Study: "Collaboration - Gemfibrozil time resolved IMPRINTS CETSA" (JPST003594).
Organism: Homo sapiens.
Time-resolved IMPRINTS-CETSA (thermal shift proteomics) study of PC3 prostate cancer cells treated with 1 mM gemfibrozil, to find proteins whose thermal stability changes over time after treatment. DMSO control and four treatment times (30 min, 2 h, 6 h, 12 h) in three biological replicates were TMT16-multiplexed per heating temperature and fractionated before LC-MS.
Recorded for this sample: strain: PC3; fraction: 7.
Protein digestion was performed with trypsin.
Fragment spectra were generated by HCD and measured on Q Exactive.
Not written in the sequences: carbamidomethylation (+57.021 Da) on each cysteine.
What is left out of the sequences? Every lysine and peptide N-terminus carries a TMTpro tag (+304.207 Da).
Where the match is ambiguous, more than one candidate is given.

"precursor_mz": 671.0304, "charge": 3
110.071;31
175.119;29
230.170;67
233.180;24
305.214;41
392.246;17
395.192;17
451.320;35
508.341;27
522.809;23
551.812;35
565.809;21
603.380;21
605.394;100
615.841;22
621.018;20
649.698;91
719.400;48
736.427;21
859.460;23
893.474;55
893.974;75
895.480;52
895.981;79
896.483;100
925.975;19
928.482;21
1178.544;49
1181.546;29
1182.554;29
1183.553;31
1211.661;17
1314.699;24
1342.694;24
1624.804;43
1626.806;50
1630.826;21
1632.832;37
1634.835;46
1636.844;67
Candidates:
- SSTRPPAEM[+15.9949]EPGK	0.99
Mods: oxidation on M9 | Precursor error: -0.4 ppm | Matched intensity: 28% | Bonds covered: 6 of 12 | From protein: Rab-like protein 6 (RABL6, Q3YEC7) | Species: Homo sapiens | Neutral mass: 2010.069 Da
Marked peaks: y1 451.320, y2 508.341, y3 605.394, b1 392.246, b4 736.427, b8^2 565.809, y9-CH4SO 1211.661, b4-NH3 719.400, b10-CH4SO 1342.694, prec-CH4SO^3 649.698, tag ion 305.214